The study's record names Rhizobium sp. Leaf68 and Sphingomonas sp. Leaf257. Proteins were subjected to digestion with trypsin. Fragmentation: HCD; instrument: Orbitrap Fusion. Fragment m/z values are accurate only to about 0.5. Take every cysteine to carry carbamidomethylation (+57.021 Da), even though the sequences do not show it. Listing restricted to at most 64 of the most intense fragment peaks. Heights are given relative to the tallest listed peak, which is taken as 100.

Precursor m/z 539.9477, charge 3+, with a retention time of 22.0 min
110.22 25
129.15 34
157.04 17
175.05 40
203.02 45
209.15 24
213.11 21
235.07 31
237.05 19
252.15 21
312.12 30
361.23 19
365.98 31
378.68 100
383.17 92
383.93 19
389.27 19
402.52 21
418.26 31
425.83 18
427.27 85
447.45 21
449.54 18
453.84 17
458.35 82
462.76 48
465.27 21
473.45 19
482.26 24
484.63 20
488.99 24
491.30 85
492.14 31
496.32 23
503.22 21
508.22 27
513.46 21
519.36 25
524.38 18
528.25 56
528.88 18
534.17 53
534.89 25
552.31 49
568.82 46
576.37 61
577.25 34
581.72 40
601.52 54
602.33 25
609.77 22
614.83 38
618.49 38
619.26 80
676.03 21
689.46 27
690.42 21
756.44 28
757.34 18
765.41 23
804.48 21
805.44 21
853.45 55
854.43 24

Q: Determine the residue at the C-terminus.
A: It is arginine (R).

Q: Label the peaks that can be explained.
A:
  175.05 y1
  491.30 y5
  619.26 y6
  756.44 y7
  378.68 y7 2+
  853.45 y8
  427.27 y8 2+
  462.76 y9 2+
  519.36 y10 2+
  568.82 y11 2+
  618.49 y12 2+
  458.35 y13 3+
  383.17 b3
  482.26 b4
  765.41 b7
  534.17 precursor-H2O 3+
  110.22 imm(H)
  492.14 y5 isotope
  854.43 y8 isotope

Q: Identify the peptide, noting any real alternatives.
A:
1) MNHVVLAPHQGSATR | 0.99

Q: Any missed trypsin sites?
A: It has none.

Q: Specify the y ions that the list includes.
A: y1, y5, y6, y7, y8, y9, y10, y11, y12 and y13.

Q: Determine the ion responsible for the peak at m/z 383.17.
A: Ion b3 is the peak at m/z 383.17: the first 3 residues (MNH), charge 1+.

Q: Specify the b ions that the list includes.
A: b3, b4 and b7.